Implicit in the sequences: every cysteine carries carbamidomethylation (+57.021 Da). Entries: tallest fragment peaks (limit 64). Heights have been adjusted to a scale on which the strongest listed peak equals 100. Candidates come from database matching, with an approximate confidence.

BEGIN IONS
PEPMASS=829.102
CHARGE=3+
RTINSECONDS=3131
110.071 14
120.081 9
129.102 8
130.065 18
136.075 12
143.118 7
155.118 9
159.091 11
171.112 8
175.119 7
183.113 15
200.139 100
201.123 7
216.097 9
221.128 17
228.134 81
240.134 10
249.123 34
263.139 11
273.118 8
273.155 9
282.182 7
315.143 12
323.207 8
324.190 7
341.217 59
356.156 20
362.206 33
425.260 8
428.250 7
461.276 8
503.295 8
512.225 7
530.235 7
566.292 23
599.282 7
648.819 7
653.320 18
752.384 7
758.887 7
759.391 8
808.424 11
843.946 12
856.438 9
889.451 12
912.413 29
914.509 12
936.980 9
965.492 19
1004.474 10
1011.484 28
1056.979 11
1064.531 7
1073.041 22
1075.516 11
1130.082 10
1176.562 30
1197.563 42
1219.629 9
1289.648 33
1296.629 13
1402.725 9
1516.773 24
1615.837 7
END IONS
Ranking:
- NLISQGWAVNIITADHVSPLHEA [99%]
Mods: none; Formula: C111H173N31O34; Intensity explained: 62%; Source protein: Ankyrin repeat and SOCS box protein 9 (ASB9, Q96DX5); Taxon: Homo sapiens; Residues whose order the peaks leave open: N1-L2, P19-L20, H21-A23
Assignments:
110.071: immonium H
143.118: int AV-CO
159.091: immonium W
171.112: int AV
183.113: int IS-H2O
200.139: a2
201.123: int IS
216.097: int SQ
228.134: b2
273.118: int SQG
315.143: int GWA
323.207: b3-H2O
324.190: b3-NH3
341.217: b3
356.156: y3
428.250: b4
566.292: y5
653.320: y6
752.384: y7
758.887: y14^2+
759.391: y14^2+ 13C
808.424: y15^2+
843.946: y16^2+
889.451: y8
936.980: y17^2+
965.492: y18^2+
1004.474: y9
1064.531: y20-NH3^2+
1073.041: y20^2+
1075.516: y10
1176.562: y11
1289.648: y12
1402.725: y13
1516.773: y14
1615.837: y15

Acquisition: The specimen is from Homo sapiens. Ion dissociation was performed by HCD.